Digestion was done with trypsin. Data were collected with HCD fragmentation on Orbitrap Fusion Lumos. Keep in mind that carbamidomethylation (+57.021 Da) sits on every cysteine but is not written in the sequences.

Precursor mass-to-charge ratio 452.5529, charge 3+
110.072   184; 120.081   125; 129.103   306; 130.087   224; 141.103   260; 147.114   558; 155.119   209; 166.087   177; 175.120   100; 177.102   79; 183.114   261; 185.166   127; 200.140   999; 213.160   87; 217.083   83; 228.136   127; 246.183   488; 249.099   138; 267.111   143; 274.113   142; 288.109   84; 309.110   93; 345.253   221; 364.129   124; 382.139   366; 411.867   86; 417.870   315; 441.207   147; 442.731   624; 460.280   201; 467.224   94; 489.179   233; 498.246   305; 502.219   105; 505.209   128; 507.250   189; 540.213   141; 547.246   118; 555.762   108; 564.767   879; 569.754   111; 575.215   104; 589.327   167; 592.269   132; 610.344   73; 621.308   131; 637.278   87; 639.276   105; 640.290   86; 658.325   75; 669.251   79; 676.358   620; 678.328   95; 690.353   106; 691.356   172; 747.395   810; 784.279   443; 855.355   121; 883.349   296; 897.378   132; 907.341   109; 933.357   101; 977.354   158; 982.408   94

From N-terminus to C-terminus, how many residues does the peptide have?
12 amino acid residues.

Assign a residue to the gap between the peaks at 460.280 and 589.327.
That is a gap of 129.047, so it matches glutamate (E) (residue mass 129.043).

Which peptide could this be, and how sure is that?
NIDEHASEDVVK
Est. probability: 99%
Next best: -

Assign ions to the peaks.
a2 at 200.140, y10²⁺ at 564.767, y7 at 747.395, y8²⁺ at 442.731, y6 at 676.358, y1 at 147.114, y2 at 246.183, int DEH at 382.139, y1-H2O at 129.103, y9-H2O²⁺ at 498.246, y1-NH3 at 130.087, y3 at 345.253, y4 at 460.280, y9²⁺ at 507.250, immonium H at 110.072, y5 at 589.327, int EH at 267.111, int EH-H2O at 249.099, y11²⁺ at 621.308, b2 at 228.136, int DEH-H2O at 364.129, y10-H2O²⁺ at 555.762, parent²⁺ at 678.328, int SE at 217.083

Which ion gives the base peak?
The ion a2 accounts for m/z 200.140: the first 2 residues (NI), charge 1+, minus CO.

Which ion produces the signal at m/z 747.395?
Ion: y7. m/z: 747.395. Corresponds to the last 7 residues (ASEDVVK), charge 1+.